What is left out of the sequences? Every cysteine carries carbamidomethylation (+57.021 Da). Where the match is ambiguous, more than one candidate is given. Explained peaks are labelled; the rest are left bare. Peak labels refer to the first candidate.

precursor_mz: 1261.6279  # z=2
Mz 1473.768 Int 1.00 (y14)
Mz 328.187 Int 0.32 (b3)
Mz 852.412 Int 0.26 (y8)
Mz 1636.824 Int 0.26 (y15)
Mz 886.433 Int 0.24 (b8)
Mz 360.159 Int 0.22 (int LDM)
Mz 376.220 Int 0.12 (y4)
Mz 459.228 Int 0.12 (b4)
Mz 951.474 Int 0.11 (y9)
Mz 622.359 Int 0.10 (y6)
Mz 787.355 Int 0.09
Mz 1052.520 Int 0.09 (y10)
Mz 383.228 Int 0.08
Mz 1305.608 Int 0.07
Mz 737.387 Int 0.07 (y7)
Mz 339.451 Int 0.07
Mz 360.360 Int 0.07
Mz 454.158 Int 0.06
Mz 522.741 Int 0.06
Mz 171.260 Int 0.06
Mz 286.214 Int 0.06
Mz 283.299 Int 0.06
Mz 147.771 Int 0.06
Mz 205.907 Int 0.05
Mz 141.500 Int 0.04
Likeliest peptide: VLDMIENAYPNPLTVDDFVTAGK (high)
Molecular formula: C113H176N26O37S | Calculated mass: 2521.2410 Da | Precursor error: +0.1 ppm | Observed mass: 2521.241 Da

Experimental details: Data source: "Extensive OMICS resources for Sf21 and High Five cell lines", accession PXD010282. Species in the dataset: Spodoptera frugiperda and Trichoplusia ni. The sample: strain: High Five; material: cells; extract: tryptic peptides, high pH reversed-phase prefractionated; method: MaxQuant Andromeda peak list, HCD FTMS. Enzyme used for proteolysis: trypsin. Multiply charged fragments may be listed at their singly charged m/z, since the data were charge-deconvoluted.